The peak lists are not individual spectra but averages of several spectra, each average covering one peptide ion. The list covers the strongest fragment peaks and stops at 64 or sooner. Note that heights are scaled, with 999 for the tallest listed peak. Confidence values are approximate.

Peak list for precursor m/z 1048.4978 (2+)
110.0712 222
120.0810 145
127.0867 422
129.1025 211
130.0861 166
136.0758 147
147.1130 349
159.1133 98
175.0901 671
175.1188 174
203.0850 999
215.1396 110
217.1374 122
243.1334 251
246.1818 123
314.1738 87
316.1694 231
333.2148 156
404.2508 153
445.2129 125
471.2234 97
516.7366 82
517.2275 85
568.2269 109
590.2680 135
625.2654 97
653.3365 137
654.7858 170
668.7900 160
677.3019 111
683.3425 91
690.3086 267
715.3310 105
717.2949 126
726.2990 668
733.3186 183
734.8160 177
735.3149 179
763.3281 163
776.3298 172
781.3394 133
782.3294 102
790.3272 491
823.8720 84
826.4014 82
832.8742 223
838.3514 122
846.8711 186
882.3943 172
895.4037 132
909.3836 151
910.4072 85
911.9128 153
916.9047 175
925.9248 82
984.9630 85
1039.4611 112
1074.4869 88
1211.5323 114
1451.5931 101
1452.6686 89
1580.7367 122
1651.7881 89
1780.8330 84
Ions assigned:
147.1130 y(1) +K
246.1818 y(2) +V
333.2148 y(3) +S
404.2508 y(4) +A
1074.4869 y(9)
1211.5323 y(10) +H
1452.6686 y(13) +AAV
1580.7367 y(15) +GA
1651.7881 y(16) +A
826.4014 y(16) 2+
1780.8330 y(17) +E
203.0850 b(2) +AM
316.1694 b(3) +I
445.2129 b(4) +E
715.3310 b(8)
668.7900 b(13) 2+
1451.5931 b(14) +D
726.2990 b(14) 2+
790.3272 b(15) 2+ +Q
846.8711 b(16) 2+ +L
882.3943 b(17) 2+ +A
925.9248 b(18) 2+ +S
129.1025 y(1)-H2O
130.0861 y(1)-NH3
910.4072 y(8)-NH3
717.2949 b(14)-H2O 2+
781.3394 b(15)-H2O 2+
838.3514 b(16)-NH3 2+
916.9047 b(18)-H2O 2+
175.0901 a(2)
215.1396 int. IE-CO
243.1334 int. IE
314.1738 int. IEA
110.0712 Imm-H
120.0810 Imm-F
Candidates:
1. AMIEAGAAAVHFEDQLASVK, carrying a potassium ion in place of a proton (+37.956 Da) at an undetermined site, very strong, 99%
Source protein: Isocitrate lyase (aceA, P0A9G6) | Position in protein: 174-193 | Taxon: Escherichia coli

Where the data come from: The sample under study is from Escherichia coli. Fragment ions were generated by HCD.